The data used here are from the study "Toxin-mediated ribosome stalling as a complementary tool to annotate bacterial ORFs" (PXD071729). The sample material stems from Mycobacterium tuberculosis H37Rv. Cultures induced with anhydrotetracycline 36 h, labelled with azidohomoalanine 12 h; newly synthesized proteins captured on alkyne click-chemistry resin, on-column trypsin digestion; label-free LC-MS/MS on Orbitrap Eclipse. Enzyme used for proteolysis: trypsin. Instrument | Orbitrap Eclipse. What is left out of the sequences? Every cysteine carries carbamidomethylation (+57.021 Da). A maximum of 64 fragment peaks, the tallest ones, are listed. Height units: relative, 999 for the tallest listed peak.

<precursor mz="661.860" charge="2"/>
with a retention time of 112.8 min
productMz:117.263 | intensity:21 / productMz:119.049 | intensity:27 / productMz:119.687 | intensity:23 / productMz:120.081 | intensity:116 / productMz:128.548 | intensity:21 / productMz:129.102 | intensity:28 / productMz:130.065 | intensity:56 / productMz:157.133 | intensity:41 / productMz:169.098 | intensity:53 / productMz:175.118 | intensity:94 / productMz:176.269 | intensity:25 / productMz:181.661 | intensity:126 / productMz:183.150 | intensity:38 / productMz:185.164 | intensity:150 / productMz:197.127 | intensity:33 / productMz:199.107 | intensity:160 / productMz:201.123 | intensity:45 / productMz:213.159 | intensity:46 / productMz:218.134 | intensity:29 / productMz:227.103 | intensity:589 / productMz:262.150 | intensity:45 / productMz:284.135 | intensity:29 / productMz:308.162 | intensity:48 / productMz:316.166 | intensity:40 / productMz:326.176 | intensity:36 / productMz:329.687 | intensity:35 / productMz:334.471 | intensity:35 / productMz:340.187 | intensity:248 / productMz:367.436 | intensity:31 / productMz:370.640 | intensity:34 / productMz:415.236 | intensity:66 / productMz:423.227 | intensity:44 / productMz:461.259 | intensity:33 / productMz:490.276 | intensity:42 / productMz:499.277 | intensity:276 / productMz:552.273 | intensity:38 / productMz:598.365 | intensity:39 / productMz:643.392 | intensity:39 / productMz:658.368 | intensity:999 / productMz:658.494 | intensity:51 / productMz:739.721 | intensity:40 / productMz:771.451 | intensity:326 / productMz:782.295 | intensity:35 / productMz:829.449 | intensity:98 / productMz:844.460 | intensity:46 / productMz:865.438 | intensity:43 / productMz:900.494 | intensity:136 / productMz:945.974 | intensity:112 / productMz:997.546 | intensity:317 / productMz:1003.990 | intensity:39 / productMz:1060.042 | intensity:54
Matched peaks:
ion	m/z
y1	175.118
internal PE-CO	199.107
internal LS	201.123
internal PE	227.103
y2	262.150
b3-H2O	308.162
y5++	329.687
internal IPE	340.187
b4	423.227
y8-H2O++	490.276
y8++	499.277
y5	658.368
y6	771.451
y7	900.494
y8	997.546
Potential peptides:
- (-17.03)-QTIPELPWLSR, 99%
Modified residues: cyclisation to pyroglutamate on the N-terminus | Molecular formula: C62H95N15O17 | Theoretical neutral mass: 1321.7030 Da | Intensity explained: 66% | Bonds covered: 6 of 10 | Protein match: Aspartyl/glutamyl-tRNA(Asn/Gln) amidotransferase subunit B (gatB, P9WN61) | Protein's organism: Mycobacterium tuberculosis